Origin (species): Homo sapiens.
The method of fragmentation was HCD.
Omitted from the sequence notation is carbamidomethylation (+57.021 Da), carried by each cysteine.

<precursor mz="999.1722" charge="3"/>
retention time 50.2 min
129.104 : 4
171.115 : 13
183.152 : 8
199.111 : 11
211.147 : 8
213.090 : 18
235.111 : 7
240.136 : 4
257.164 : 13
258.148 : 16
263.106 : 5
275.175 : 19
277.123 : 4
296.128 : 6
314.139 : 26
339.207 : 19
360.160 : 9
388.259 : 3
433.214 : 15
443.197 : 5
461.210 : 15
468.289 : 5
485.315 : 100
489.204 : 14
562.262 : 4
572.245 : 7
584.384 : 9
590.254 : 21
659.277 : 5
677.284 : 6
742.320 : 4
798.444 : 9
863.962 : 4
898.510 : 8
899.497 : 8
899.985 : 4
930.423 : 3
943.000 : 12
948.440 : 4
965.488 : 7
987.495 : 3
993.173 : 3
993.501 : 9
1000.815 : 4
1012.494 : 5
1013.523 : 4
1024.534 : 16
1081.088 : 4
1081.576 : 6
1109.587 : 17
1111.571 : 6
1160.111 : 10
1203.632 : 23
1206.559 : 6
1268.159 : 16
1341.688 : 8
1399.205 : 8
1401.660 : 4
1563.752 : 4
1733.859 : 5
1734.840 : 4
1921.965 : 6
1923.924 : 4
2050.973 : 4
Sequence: TPDFESTGLYSAM[+15.9949]PRDILIVVGNEIIE - 0.90
Modified residues: oxidation on M13; Formula: C133H211N31O45S; Calculated mass: 2994.4896 Da; Share of listed intensity explained: 48%; Bonds covered: 12 of 26; Observed mass: 2994.495 Da
Fragment annotation: 171.115 is a2; 199.111 is b2; 213.090 is internal PD; 235.111 is internal DF-CO; 263.106 is internal DF; 296.128 is b3-H2O; 314.139 is b3; 360.160 is internal PDF; 443.197 is b4-H2O; 461.210 is b4; 572.245 is b5-H2O; 590.254 is b5; 659.277 is b6-H2O; 677.284 is b6; 863.962 is y15++; 899.497 is y16++; 930.423 is b9-H2O; 943.000 is y17++; 948.440 is b9; 965.488 is y26+++; 993.173 is precursor-H2O+++; 993.501 is precursor-NH3+++; 1024.534 is y18++; 1081.088 is y19++; 1109.587 is y20++; 1160.111 is y21++; 1203.632 is y22++; 1268.159 is y23++; 1341.688 is y24++; 1399.205 is y25++